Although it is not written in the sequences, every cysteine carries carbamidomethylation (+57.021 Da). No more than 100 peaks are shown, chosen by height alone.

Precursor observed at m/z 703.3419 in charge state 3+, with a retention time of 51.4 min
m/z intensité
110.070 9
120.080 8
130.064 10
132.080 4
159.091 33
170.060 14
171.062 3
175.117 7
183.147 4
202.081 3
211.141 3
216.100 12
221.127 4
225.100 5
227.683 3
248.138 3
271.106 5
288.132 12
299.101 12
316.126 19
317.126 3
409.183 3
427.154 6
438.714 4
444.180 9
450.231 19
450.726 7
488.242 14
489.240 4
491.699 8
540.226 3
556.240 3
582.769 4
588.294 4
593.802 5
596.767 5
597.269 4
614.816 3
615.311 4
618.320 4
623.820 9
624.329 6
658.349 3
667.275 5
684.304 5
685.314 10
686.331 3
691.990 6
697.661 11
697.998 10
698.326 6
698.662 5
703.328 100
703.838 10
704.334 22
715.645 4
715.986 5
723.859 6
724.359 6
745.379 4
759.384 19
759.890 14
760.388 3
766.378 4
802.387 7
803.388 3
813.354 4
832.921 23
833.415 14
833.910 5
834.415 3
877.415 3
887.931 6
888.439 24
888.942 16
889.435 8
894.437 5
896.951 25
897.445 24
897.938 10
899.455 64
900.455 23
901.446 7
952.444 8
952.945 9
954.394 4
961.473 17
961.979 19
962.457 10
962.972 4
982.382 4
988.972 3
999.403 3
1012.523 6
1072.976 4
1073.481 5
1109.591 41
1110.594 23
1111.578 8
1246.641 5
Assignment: WEQFAAEHPLPGSGLPTDR (99%)
Share of listed intensity explained: 63%; Bond coverage: 13 of 18; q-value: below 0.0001; Source protein: Serine/threonine-protein kinase D2 (PRKD2, Q9BZL6); Protein's organism: Homo sapiens; Order not fixed by the main ion series: A6-E7, P11-G12, G14-L15, P16-D18
Identified fragments: 175.12 = y1, 488.24 = y4, 658.35 = y6, 745.38 = y7, 899.46 = y9, 450.23 = y9(2+), 1012.52 = y10, 1109.59 = y11, 1246.64 = y12, 623.82 = y12(2+), 723.86 = y14(2+), 759.38 = y15(2+), 832.92 = y16(2+), 896.95 = y17(2+), 961.47 = y18(2+), 316.13 = b2, 444.18 = b3, 614.82 = y12-H2O(2+), 615.31 = y12-NH3(2+), 887.93 = y17-H2O(2+), 888.44 = y17-NH3(2+), 952.44 = y18-H2O(2+), 427.15 = b3-NH3, 982.38 = b8-NH3, 491.70 = b8-NH3(2+), 540.23 = b9-NH3(2+), 596.77 = b10-NH3(2+), 802.39 = b15-NH3(2+), 288.13 = a2, 697.66 = p-NH3(3+), 183.15 = internal-PL-CO, 202.08 = internal-GSG, 211.14 = internal-PL, 409.18 = internal-AAEH, 110.07 = imm H, 120.08 = imm F, 159.09 = imm W, 597.27 = b10-NH3(2+) isotope, 698.00 = p-NH3(3+) isotope, 698.33 = p-NH3(3+) 2nd isotope, 698.66 = p-NH3(3+) 3rd isotope, 724.36 = y14(2+) isotope, 759.89 = y15(2+) isotope, 760.39 = y15(2+) 2nd isotope, 833.42 = y16(2+) isotope, 833.91 = y16(2+) 2nd isotope, 834.42 = y16(2+) 3rd isotope, 888.94 = y17-NH3(2+) isotope, 897.45 = y17(2+) isotope, 900.46 = y9 isotope, 952.95 = y18-H2O(2+) isotope, 961.98 = y18(2+) isotope, 1110.59 = y11 isotope

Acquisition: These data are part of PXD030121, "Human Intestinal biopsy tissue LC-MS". Taxon: Homo sapiens. The sample: material: colon biopsy tissue; clinical group: severe ulcerative colitis; treatment: none (no infliximab history). Digestion: trypsin. Instrument: Orbitrap Exploris 480, HCD.